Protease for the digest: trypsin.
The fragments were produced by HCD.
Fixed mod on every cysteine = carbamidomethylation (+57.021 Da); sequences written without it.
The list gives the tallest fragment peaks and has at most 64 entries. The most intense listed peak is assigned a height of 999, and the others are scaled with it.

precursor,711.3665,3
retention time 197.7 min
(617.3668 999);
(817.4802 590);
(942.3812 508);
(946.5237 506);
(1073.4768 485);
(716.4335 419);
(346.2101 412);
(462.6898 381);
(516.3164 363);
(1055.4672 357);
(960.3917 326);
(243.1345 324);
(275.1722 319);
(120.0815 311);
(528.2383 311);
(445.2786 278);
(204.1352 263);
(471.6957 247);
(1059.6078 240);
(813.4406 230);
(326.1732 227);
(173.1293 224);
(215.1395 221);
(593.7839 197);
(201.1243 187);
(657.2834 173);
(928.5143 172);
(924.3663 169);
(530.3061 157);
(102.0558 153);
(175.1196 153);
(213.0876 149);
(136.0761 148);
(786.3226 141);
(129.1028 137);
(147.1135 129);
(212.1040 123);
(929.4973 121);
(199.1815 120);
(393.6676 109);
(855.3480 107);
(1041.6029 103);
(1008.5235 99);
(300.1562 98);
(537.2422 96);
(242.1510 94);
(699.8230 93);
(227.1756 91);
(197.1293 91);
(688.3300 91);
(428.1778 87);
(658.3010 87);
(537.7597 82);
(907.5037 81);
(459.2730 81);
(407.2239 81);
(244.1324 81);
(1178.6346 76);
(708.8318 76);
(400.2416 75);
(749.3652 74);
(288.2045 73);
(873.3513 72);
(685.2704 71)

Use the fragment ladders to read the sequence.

The neutral mass of the precursor (m/z 711.3665, 3+) is 2131.078 Da.

y series, read from the C-terminus, beginning at water plus a proton (19.018):
y1 147.1135: +128.0957 = K
y2 204.1352: +57.0217 = G
y3 275.1722: +71.0370 = A
y4 346.2101: +71.0379 = A
y5 445.2786: +99.0685 = V
y6 516.3164: +71.0378 = A
y7 617.3668: +101.0504 = T
y8 716.4335: +99.0667 = V
y9 817.4802: +101.0467 = T
y10 946.5237: +129.0435 = E
y11 1059.6078: +113.0841 = L/I
Mass difference, last y ion to MH+: 1072.48 = residues left unassigned

The b ions, taken from the N-terminus, build up from a proton (1.007):
b(n) 528.2383: +527.2310 = residues left unassigned
b(n) 657.2834: +129.0451 = E
b(n) 786.3226: +129.0392 = E
b(n) 873.3513: +87.0287 = S
b(n) 960.3917: +87.0404 = S
b(n) 1073.4768: +113.0851 = L/I

These singly charged ions give only part of the sequence: [527.2310]EESSLLETVTAVAAGK. L is written for L/I.

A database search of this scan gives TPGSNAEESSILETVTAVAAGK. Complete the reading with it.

- TPGSNA: calculated 527.234, observed 527.2310
Its calculated mass is 2131.064 Da, and the precursor gives 2131.078.

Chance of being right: 0.90
Alternative assignments: PTGSNAEESSILETVTAVAAGK [0.10]
Annotated peaks (first sequence): 102.0558 is imm(E), 129.1028 is y1-H2O, 147.1135 is y1, 173.1293 is internal SI-CO, 199.1815 is internal IL-CO, 201.1243 is internal SI, 204.1352 is y2, 215.1395 is internal LE-CO, 227.1756 is internal IL, 242.1510 is internal AVA, 243.1345 is internal LE, 275.1722 is y3, 346.2101 is y4, 400.2416 is y9-H2O++, 445.2786 is y5, 516.3164 is y6, 528.2383 is b6, 530.3061 is y11++, 617.3668 is y7, 657.2834 is b7, 716.4335 is y8, 786.3226 is b8, 817.4802 is y9, 855.3480 is b9-H2O, 873.3513 is b9, 928.5143 is y10-H2O, 929.4973 is y10-NH3, 942.3812 is b10-H2O, 946.5237 is y10, 960.3917 is b10, 1041.6029 is y11-H2O, 1055.4672 is b11-H2O, 1059.6078 is y11, 1073.4768 is b11